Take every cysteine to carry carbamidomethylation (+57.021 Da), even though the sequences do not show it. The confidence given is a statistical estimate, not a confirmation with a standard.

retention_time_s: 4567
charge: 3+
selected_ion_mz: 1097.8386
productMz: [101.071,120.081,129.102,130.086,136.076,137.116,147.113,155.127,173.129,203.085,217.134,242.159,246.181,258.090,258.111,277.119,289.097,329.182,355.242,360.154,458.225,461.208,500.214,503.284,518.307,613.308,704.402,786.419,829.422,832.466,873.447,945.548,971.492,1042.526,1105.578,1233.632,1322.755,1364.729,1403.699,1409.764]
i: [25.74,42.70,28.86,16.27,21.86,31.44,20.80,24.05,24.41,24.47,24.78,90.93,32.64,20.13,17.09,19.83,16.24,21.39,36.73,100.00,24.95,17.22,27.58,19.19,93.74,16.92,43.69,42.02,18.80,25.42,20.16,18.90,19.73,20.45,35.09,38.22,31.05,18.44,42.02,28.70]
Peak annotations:
y1 155.127
y2 242.159
y3 355.242
y4 518.307
y6 704.402
y7 832.466
y8 945.548
y9 1105.578
y10 1233.632
b2 203.085
y1-H2O 137.116
internal SIQ 329.182
internal PFD 360.154
imm Q 101.071
imm F 120.081
imm Y 136.076
Hits: {"AMFESQSEDELTPFDMSIQCIQSVYISK[Label:13C(6)15N(2)]": "90%"}
Calculated mass: 3290.4913 Da | Mass error: +0.8 ppm | Intensity explained: 54% | Protein match: X-ray repair cross-complementing protein 6 (XRCC6, P12956) | Precursor neutral mass: 3290.494 Da

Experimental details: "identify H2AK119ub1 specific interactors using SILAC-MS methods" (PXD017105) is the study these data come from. The sample under study is from Homo sapiens. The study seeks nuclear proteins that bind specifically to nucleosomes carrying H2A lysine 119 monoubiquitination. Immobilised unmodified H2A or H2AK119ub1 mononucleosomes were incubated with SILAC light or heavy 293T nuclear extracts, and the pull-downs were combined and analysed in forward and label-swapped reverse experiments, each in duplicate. Sample details: strain: HEK293T; material: nuclear extract pull-down; extract: mononucleosome pull-down, in-gel digest; bait: H2AK119ub1 mononucleosome and unmodified H2A mononucleosome mixed. Proteins were cut into peptides with trypsin. Which instrument and fragmentation? Q Exactive and HCD.